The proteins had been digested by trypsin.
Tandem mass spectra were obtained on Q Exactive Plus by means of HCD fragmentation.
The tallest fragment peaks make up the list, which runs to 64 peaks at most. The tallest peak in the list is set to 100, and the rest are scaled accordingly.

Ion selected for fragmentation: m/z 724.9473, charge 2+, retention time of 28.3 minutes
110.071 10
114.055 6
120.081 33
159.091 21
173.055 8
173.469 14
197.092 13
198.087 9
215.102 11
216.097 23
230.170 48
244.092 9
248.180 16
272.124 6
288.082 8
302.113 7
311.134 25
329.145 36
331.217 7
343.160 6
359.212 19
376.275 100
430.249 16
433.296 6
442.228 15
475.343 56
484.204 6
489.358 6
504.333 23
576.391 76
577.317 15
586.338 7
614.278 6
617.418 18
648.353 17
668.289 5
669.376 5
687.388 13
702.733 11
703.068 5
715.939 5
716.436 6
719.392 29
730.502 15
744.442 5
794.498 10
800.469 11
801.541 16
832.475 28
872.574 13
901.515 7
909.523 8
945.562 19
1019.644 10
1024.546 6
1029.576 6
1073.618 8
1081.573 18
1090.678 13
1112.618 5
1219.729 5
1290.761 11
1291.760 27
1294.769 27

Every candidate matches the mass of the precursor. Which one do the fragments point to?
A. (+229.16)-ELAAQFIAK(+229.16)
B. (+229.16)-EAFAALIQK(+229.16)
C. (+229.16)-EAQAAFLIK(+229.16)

The answer is B. Compare the matched b and y ions: 4 for A, 16 for B and 7 for C.

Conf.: 99%
Fragment matches: {"376.275": "y(1)", "230.170": "cleaved tag", "120.081": "immonium F", "719.392": "b(5)", "832.475": "b(6)", "504.333": "y(2)", "359.212": "b(1)", "945.562": "b(7)", "617.418": "y(3)", "648.353": "b(4)", "430.249": "b(2)", "801.541": "y(5)", "730.502": "y(4)", "577.317": "b(3)", "872.574": "y(6)", "1090.678": "y(8)", "1019.644": "y(7)", "1073.618": "b(8)", "331.217": "a(1)", "716.436": "prec-NH3(2+)", "715.939": "prec-H2O(2+)"}